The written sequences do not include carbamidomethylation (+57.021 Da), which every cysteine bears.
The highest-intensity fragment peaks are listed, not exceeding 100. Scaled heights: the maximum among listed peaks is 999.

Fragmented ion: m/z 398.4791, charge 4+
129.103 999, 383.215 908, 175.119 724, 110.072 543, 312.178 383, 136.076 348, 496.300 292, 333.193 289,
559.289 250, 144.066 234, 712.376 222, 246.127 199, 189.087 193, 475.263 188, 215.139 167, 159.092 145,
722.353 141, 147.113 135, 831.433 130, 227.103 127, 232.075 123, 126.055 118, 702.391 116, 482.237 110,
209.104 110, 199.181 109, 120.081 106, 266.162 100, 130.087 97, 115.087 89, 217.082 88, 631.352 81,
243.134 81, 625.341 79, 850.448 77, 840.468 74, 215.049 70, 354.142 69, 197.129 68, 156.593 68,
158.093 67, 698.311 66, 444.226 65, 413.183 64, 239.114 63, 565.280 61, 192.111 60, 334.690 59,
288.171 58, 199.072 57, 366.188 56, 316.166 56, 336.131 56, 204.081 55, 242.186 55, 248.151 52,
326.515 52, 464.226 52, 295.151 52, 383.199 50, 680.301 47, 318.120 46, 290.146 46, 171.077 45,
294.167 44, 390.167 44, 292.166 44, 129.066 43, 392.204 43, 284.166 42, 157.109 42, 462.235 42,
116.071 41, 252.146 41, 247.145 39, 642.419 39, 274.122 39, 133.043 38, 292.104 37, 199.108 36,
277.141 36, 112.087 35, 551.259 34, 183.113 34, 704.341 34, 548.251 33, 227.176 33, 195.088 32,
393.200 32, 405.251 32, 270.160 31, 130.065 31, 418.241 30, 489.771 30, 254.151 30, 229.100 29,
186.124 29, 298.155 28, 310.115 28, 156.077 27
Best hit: LIELYKEAGVGKDR [99%]
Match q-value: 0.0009
What each peak is: {"112.09": "immonium R-NH3", "136.08": "immonium Y", "157.11": "y1-H2O", "158.09": "y1-NH3", "159.09": "y4^3", "175.12": "y1", "199.18": "a2", "227.18": "b2", "290.15": "y2", "418.24": "y3", "475.26": "y4", "631.35": "y6", "702.39": "y7", "831.43": "y8"}
Probably mixed in: DTHKSEIAHR (3+), giving b2 217.08, y2 312.18, b3 354.14, y3 383.22, b4 482.24, y4 496.30, y5 625.34, b6 698.31, y6 712.38, y7 840.47

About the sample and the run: organism=Mus musculus. Recorded for this sample: strain: C57BL/6J; material: isolated lung alveolar type 2 cells; genotype: wild type (WT/CreERT). The proteins were cleaved with trypsin. Instrument used: Q Exactive HF. Fragmentation used: HCD.